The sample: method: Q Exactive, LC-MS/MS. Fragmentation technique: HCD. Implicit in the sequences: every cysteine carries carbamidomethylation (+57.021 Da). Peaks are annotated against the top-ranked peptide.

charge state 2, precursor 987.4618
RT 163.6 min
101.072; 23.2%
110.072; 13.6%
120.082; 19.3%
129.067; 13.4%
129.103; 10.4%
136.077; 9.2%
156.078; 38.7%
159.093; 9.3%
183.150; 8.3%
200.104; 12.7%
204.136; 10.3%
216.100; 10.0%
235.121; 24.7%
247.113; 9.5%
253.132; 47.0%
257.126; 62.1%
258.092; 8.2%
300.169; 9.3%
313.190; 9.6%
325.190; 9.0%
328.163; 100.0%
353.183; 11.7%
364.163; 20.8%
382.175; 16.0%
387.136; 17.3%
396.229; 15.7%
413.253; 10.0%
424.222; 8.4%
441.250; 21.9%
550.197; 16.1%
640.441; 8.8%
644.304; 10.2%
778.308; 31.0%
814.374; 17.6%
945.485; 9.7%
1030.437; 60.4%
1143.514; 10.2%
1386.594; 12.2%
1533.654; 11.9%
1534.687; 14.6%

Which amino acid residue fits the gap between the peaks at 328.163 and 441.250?
The step is 113.087; leucine or isoleucine (L/I) has residue mass 113.084 and matches it.

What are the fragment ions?
b4 = 328.163, b3 = 257.126, y8 = 1030.437, y2 = 253.132, y1 = 156.078, int(PCEYVE) = 778.308, y2-H2O = 235.121, a2 = 101.072, b5 = 441.250, y3-H2O = 364.163, F immonium = 120.082, b8-NH3 = 814.374, int(PCE) = 387.136, int(PCEY) = 550.197, y3 = 382.175, H immonium = 110.072, b2 = 129.067, int(AQ) = 200.104, y5 = 644.304, y9 = 1143.514, a5 = 413.253, int(QAI) = 313.190, a4 = 300.169, Y immonium = 136.077, b5-NH3 = 424.222, int(PC) = 258.092

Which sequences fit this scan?
1. GAQAIFNELPCEYVEPH [0.99]

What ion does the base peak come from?
m/z 328.163 represents b4, namely the first 4 residues (GAQA), charge 1+.

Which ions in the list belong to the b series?
b2, b3, b4 and b5.

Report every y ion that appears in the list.
y1, y2, y3, y5, y8 and y9.

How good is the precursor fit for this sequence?
With a calculated m/z of 987.4567, the error comes to +5.1 ppm.